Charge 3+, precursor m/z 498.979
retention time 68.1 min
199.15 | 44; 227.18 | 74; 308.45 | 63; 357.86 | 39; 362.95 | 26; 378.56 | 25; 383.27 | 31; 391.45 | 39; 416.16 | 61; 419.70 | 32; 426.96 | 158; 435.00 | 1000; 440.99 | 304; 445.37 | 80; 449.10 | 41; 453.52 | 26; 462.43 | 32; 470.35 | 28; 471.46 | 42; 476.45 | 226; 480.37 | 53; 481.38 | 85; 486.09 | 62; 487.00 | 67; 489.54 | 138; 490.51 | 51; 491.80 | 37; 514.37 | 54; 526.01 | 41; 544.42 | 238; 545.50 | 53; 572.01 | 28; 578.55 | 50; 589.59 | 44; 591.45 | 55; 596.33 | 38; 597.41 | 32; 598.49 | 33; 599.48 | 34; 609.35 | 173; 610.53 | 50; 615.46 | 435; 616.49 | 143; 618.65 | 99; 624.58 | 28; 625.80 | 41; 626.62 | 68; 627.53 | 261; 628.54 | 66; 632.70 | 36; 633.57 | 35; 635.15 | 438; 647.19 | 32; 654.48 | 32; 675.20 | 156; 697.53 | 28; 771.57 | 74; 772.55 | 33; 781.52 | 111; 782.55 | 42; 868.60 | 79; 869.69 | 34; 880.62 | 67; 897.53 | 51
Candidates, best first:
- ILLSSLPGVAVNAIK (confidence 99%)
PTMs: none
Chemical formula: C69H123N17O19
Monoisotopic mass: 1493.9181 Da
Explained intensity: 70%
Protein: DNA-directed RNA polymerase subunit alpha (rpoA, Q18CI5)
Measured neutral mass: 1493.915 Da
Residues whose order the peaks leave open: N12-A13
Peak labels: y4 = 445.37; y5 = 544.42; y6 = 615.46; y7^2 = 357.86; y8 = 771.57; y9 = 868.60; y9^2 = 435.00; y12^2 = 578.55; y13^2 = 635.15; b2 = 227.18; b5 = 514.37; b6 = 627.53; b8 = 781.52; b9 = 880.62; b9^2 = 440.99; b10^2 = 476.45; b13^2 = 618.65; b14^2 = 675.20; b13-H2O^2 or b6-H2O = 609.35; y5 13C = 545.50; y6 13C = 616.49; b6 13C = 628.54; y8 13C = 772.55; b8 13C = 782.55; y9 13C = 869.69

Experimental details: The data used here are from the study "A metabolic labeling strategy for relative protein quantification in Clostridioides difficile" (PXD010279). The sample was taken from Clostridioides difficile 630. Sample conditions: strain: 630Δerm; material: cells; extract: cytosolic protein fraction; medium: brain heart infusion (BHI) complex medium; time: late exponential phase; internal standard: 15N-labelled cells grown on 15N-CDCM. Protein digestion was performed with trypsin. Fragmentation by CID; spectra measured on LTQ Orbitrap Velos. Fragment masses are of low resolution, good to about 0.5 m/z.